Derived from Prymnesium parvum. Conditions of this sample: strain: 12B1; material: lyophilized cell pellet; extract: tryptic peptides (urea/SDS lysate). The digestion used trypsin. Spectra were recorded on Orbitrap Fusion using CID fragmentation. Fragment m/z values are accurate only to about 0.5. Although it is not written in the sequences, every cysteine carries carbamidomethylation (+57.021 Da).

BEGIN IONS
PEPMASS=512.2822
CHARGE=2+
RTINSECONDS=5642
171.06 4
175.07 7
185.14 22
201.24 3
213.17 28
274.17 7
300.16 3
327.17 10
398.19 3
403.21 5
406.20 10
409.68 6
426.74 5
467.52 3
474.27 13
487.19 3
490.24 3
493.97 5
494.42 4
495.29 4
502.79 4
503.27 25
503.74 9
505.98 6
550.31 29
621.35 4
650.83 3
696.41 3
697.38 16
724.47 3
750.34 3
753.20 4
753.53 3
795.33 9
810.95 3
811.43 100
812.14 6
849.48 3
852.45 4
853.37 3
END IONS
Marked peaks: y1 +R 175.07, y2 +V 274.17, y3 +E 403.21, y4 +F 550.31, y5 +F 697.38, y6 +N 811.43, y6^2+ 406.20, b2 +LV 213.17, b3 +N 327.17, b4 +F 474.27, b5 +F 621.35, b6 +E 750.34, b7 +V 849.48, a2 185.14, parent-H2O^2+ 503.27
Proposed peptide: LVNFFEVR
Chance of being right: 0.99
Modifications: none
Molecular formula: C49H74N12O12
Theoretical neutral mass: 1022.5549 Da
Precursor mass error: -4.9 ppm
Bonds covered: 6 of 7
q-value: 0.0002
Source protein: HCNGP-like protein (AB1Y20_018158, A0AB34JMV8)
Species: Prymnesium parvum
Observed mass: 1022.550 Da
Residues the ladder does not order: L1-V2